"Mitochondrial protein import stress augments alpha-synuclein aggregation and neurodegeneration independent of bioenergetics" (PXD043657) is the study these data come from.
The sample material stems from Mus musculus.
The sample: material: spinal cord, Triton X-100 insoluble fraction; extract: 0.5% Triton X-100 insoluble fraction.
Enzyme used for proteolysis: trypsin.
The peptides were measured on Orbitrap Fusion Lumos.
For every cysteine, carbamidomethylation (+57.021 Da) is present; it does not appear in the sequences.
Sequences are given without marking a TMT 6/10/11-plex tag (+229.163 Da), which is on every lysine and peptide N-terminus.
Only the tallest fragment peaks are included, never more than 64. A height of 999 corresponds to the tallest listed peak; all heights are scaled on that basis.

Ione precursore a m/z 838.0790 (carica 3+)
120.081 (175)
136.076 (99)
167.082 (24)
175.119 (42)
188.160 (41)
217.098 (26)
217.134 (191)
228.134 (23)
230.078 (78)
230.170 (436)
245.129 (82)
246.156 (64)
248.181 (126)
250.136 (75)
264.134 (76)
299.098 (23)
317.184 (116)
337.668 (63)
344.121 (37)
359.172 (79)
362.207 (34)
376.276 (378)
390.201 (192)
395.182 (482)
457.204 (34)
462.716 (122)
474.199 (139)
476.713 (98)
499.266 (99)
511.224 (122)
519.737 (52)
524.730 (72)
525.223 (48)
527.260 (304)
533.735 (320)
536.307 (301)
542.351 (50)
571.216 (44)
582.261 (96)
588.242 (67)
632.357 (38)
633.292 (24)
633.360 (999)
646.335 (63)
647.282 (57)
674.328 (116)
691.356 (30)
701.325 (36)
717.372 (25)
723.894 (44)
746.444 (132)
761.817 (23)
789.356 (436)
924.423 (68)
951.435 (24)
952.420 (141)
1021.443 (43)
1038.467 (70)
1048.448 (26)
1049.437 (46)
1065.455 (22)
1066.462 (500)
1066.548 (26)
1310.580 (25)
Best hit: CHFDYNPFNDNLIPCK
Assignment confidence: 99%
Modified residues: only the fixed ones
Molecular formula: C107[13C]8H168N26[15N]2O31S2
Calculated monoisotopic mass: 2511.2081 Da
Mass error: +2.8 ppm
Backbone bonds with an ion: 12 of 15
Protein: Protein PALS2 (Pals2, Q9JLB0)
Species: Mus musculus
Observed mass: 2511.215 Da
Residues whose order the peaks leave open: N9-L12
Fragment ions:
120.081	F immonium
136.076	Y immonium
217.134	int. PF-CO
228.134	int. NL
230.078	int. ND
230.170	whole tag
245.129	int. PF
264.134	b2 2+
317.184	y3 2+
337.668	b3 2+
344.121	int. NDN
359.172	int. NPF
362.207	a1
376.276	y1
390.201	b1
395.182	b4 2+
457.204	int. NDNL
474.199	int. PFND
476.713	b5 2+
499.266	a2
524.730	b6-H2O 2+
525.223	b6-NH3 2+
527.260	b2
533.735	b6 2+
536.307	y2
582.261	b7 2+
588.242	int. PFNDN
633.360	y3
646.335	a3
647.282	b8-NH3 2+
674.328	b3
701.325	int. PFNDNL
746.444	y4
761.817	b10-NH3 2+
789.356	b4
924.423	a5
952.420	b5
1038.467	a6
1048.448	b6-H2O
1049.437	b6-NH3
1066.462	b6
1310.580	b8